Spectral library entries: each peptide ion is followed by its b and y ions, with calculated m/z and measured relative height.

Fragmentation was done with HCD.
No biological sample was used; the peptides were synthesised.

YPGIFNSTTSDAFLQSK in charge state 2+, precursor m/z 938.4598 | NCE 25
147.113 6 y(1)
234.145 42 y(2)
261.123 13 b(2)
318.145 34 b(3)
362.203 32 y(3)
431.229 49 b(4)
475.287 30 y(4)
578.297 23 b(5)
622.356 13 y(5)
692.340 16 b(6)
693.393 31 y(6)
723.349 4 y(13)++
779.372 7 b(7)
779.891 1 y(14)++
808.402 13 y(15)++
808.420 13 y(7)
856.928 100 y(16)++
880.420 6 b(8)
895.452 16 y(8)
981.468 4 b(9)
996.500 23 y(9)
1068.500 2 b(10)
1097.547 26 y(10)
1183.527 16 b(11)
1184.579 30 y(11)
1254.564 16 b(12)
1298.622 38 y(12)
1401.632 13 b(13)
1445.691 70 y(13)
1514.716 10 b(14)
1558.775 5 y(14)
1615.796 15 y(15)
1642.775 6 b(15)
1712.849 2 y(16)
1729.807 2 b(16)

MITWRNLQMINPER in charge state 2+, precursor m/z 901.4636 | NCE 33
175.119 100 y(1)
245.132 19 b(2)
346.180 24 b(3)
401.214 52 y(3)
515.257 23 y(4)
688.360 21 b(5)
887.440 22 y(7)
1043.546 18 b(8)
1114.567 35 y(9)
1174.586 25 b(9)
1287.670 27 b(10)
1401.713 38 b(11)
1627.808 42 b(13)

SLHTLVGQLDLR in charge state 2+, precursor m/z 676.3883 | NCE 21
175.119 3 y(1)
201.123 1 b(2)
288.203 39 y(2)
338.182 28 b(3)
403.230 4 y(3)
439.230 18 b(4)
516.314 4 y(4)
552.314 27 b(5)
576.330 100 y(10)++
632.872 3 y(11)++
644.373 7 y(5)
651.382 39 b(6)
701.394 57 y(6)
708.404 6 b(7)
800.462 44 y(7)
836.462 4 b(8)
913.547 18 y(8)
949.547 4 b(9)
1014.594 32 y(9)
1064.573 25 b(10)
1151.653 2 y(10)
1177.658 3 b(11)

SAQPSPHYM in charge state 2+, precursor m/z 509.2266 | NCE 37
150.058 8 y(1)
159.076 85 b(2)
287.135 13 b(3)
313.122 21 y(2)
366.163 7 y(6)++
450.181 76 y(3)
547.233 100 y(4)
634.265 19 y(5)
731.318 47 y(6)

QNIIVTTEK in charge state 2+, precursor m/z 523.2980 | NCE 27
147.113 8 y(1)
243.109 22 b(2)
345.705 4 y(6)++
356.193 11 b(3)
377.203 12 y(3)
402.247 3 y(7)++
469.277 2 b(4)
478.251 56 y(4)
577.319 100 y(5)
690.403 77 y(6)
803.487 33 y(7)
917.530 9 y(8)

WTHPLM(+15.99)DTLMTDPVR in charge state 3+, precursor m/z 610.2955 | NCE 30
175.119 16 y(1)
186.124 2 y(3)++
288.134 3 b(2)
359.681 5 y(6)++
371.240 100 y(3)
391.686 3 b(6)++
425.193 11 b(3)
486.267 21 y(4)
499.724 17 b(8)++
556.266 6 b(9)++
587.315 80 y(5)
635.330 2 b(5)
718.355 81 y(6)
782.365 5 b(6)
831.439 31 y(7)
897.392 8 b(7)
932.487 3 y(8)
998.440 20 b(8)
1047.514 6 y(9)
1111.524 12 b(9)

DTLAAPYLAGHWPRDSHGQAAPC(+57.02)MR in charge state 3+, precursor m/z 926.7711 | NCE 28
175.119 6 y(1)
217.082 5 b(2)
330.166 13 b(3)
401.203 24 b(4)
472.240 10 b(5)
557.748 3 y(10)++
741.838 8 y(13)++
834.878 6 y(14)++
903.407 5 y(15)++
931.918 15 y(16)++
967.436 13 y(17)++
973.469 2 b(18)++
1023.979 6 y(18)++
1105.510 4 y(19)++
1154.036 100 y(20)++
1189.555 22 y(21)++
1225.074 13 y(22)++

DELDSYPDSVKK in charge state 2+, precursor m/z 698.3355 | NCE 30
147.113 15 y(1)
245.077 100 b(2)
275.208 13 y(2)
358.161 17 b(3)
461.308 10 y(4)
462.245 5 y(8)++
473.188 15 b(4)
519.759 8 y(9)++
560.220 9 b(5)
576.301 35 y(10)++
640.822 6 y(11)++
673.388 79 y(6)
723.283 4 b(6)
836.451 26 y(7)
923.483 47 y(8)
1038.510 61 y(9)
1151.594 19 y(10)

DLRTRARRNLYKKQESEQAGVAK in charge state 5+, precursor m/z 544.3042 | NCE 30
147.113 100 y(1)
159.113 10 y(3)++
218.150 37 y(2)
229.118 16 b(2)
374.240 24 y(4)
445.277 33 y(5)
573.336 37 y(6)
643.701 39 b(15)+++
702.378 67 y(7)
715.726 18 b(17)+++
801.098 27 b(20)+++